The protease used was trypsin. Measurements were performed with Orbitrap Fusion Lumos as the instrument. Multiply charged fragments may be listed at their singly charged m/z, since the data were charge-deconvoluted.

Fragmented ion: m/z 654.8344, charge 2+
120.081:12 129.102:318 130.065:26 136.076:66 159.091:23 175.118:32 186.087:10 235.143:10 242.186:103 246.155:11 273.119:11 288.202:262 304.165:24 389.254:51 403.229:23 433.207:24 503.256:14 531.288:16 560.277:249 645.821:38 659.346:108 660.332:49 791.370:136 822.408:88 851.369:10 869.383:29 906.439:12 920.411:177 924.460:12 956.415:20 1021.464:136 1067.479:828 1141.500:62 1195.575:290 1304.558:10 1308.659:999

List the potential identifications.
IKFEMEQN[+0.9840]LR
Assignment confidence: confident, 99%

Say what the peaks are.
F immonium = 120.081; y1 = 175.118; b2 = 242.186; y2 = 288.202; b3 = 389.254; y3 = 403.229; y4 = 531.288; p-H2O++ = 645.821; y5 = 660.332; y6 = 791.370; b7 = 906.439; y7 = 920.411; b8 = 1021.464; y8 = 1067.479; y9 = 1195.575; p = 1308.659

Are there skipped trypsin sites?
Number missed: 1, directly after K2.